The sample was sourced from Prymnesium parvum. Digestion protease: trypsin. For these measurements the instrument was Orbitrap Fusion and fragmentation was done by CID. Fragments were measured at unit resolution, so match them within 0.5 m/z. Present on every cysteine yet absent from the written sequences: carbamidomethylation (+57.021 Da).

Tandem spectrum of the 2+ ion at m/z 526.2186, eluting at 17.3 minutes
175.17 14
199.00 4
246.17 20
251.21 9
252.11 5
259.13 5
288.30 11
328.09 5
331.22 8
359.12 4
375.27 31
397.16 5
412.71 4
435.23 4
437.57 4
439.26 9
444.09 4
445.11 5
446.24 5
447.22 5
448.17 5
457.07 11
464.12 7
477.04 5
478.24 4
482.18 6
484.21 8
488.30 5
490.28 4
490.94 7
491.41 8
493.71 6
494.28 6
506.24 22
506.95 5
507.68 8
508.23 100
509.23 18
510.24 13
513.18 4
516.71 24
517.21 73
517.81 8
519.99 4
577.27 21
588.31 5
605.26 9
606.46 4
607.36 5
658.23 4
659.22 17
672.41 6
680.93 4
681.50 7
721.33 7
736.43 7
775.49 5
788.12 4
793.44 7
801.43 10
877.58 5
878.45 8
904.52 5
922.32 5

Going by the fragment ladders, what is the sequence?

Precursor: m/z 526.2186; charge: 2+; neutral mass: 1050.423 Da.

Here is the y series, read from the C-terminus and starting from water plus a proton (19.018):
y1 175.17: +156.15 = R
y2 246.17: +71.00 = A
y3 375.27: +129.10 = E
y4 506.24: +130.97 = M
y5 577.27: +71.03 = A
y7 793.44: +216.17 = a gap (could be D + T, or E + S, in either order)
y8 922.32: +128.88 = E
From: last y ion; to: whole peptide (MH+); difference: 129.11 = E

That gives EE[gap 216.17]AMEAR; these steps do not settle the rest.

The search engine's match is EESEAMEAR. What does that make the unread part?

216.17: SE, 216.075 by calculation
The peptide's calculated mass is 1050.429 Da.

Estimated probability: 99%
Ion assignments: 517.21 p-H2O^2, 375.27 y3, 506.24 y4, 577.27 y5, 246.17 y2, 659.22 b6-H2O, 175.17 y1, 793.44 y7, 922.32 y8, 328.09 b3-H2O, 259.13 b2, 397.16 y7^2, 488.30 y4-H2O